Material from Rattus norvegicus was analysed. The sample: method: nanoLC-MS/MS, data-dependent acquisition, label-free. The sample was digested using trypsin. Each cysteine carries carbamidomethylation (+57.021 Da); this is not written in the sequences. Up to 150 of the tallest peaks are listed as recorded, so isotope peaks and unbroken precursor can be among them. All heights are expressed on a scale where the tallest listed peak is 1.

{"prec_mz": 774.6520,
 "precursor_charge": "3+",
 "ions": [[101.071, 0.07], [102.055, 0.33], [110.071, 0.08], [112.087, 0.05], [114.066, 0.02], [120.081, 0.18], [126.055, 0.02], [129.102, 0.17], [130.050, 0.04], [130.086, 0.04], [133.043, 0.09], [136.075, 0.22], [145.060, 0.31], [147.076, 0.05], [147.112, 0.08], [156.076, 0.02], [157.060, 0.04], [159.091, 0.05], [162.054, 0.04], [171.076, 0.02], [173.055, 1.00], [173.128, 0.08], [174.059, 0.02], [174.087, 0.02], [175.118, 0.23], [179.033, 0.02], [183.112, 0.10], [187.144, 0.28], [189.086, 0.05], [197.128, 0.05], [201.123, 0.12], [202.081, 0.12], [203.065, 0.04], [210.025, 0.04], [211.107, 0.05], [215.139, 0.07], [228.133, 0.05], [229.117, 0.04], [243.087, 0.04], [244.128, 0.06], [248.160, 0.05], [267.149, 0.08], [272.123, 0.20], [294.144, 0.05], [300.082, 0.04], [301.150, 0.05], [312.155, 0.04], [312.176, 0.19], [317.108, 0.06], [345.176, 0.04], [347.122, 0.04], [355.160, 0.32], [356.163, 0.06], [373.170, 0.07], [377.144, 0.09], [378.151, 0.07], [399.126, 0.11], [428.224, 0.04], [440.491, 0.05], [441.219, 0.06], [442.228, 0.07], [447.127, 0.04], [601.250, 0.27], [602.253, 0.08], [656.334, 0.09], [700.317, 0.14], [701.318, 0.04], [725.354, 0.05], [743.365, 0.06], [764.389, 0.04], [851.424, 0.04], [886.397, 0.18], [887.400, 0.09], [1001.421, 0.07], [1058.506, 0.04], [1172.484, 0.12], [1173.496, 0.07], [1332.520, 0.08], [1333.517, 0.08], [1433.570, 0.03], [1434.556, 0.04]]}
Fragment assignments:
  175.118 y1 +R
  312.176 y2 +H
  441.219 y3 +E
  601.250 y4 +C
  700.317 y5 +V
  886.397 y6 +W
  1001.421 y7 +D
  1172.484 y9 +GN
  1332.520 y10 +C
  1433.570 y11 +T
  173.055 b1 +[+43.0058]-E
  272.123 b2 +V
  373.170 b3 +T
  355.160 b3-H2O
  145.060 a1
  244.128 a2
  345.176 a3
  171.076 int(ST-H2O)
  173.128 int(VT-CO)
  174.087 int(NS-CO)
  183.112 int(VT-H2O)
  187.144 int(TI-CO)
  189.086 int(ST)
  197.128 int(TI-H2O)
  201.123 int(VT)
  202.081 int(NS)
  203.065 int(SD)
  215.139 int(TI)
  228.133 int(IN)
  317.108 int(NSD)
  447.127 int(CGND)
  102.055 immonium E
  110.071 immonium H
  112.087 immonium R-NH3
  133.043 immonium C(cam)
  159.091 immonium W
  174.059 b1 iso1
  356.163 b3-H2O iso1
  602.253 y4 iso1
  701.318 y5 iso1
  887.400 y6 iso1
  1173.496 y9 iso1
  1333.517 y10 iso1
Likeliest peptide: [+43.0058]-EVTINSDSTCGNDWVCEHR
Reliability: 85%
Mods: carbamylation on the N-terminus
Monoisotopic mass: 2320.9437 Da
Precursor mass error: -4.1 ppm
Share of listed intensity explained: 70%
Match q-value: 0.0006
Order not fixed by the main ion series: I4-S8, G11-N12